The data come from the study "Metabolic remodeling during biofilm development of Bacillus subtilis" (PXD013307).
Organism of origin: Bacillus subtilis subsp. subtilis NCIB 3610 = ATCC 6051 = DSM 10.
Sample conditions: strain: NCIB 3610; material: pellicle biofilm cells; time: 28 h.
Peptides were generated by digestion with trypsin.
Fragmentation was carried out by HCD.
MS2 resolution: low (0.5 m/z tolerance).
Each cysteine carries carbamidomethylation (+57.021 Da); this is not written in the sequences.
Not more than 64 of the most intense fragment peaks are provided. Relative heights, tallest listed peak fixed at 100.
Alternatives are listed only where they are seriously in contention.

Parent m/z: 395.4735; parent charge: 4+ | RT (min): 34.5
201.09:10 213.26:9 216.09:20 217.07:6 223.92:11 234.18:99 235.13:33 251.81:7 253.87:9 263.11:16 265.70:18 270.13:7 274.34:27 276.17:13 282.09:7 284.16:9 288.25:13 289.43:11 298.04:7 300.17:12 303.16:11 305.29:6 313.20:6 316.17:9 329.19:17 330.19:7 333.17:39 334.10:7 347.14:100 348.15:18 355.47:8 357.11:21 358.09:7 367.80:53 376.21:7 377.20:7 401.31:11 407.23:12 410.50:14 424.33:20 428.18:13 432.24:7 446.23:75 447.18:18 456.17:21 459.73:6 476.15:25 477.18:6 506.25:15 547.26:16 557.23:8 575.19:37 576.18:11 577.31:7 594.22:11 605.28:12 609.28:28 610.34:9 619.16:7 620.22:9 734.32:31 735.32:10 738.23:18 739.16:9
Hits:
- LRHVVEIANDVWK 99%
Formula: C72H115N21O19 | Calculated mass: 1577.8678 Da | Precursor error: -1.8 ppm | Bonds covered: 10 of 12 | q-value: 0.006 | Species: Bacillus subtilis | Residues whose order the peaks leave open: L1-R2, W12-K13
Assignments: y2 at 333.17, y3 at 432.24, y4 at 547.26, y4(2+) at 274.34, b2 at 270.13, b3 at 407.23, b4 at 506.25, b4(2+) at 253.87, b5 at 605.28, b5(2+) at 303.16, b6 at 734.32, b6(2+) at 367.80, b7(2+) at 424.33, b8(2+) at 459.73, y2-NH3 at 316.17, b6 iso1 at 735.32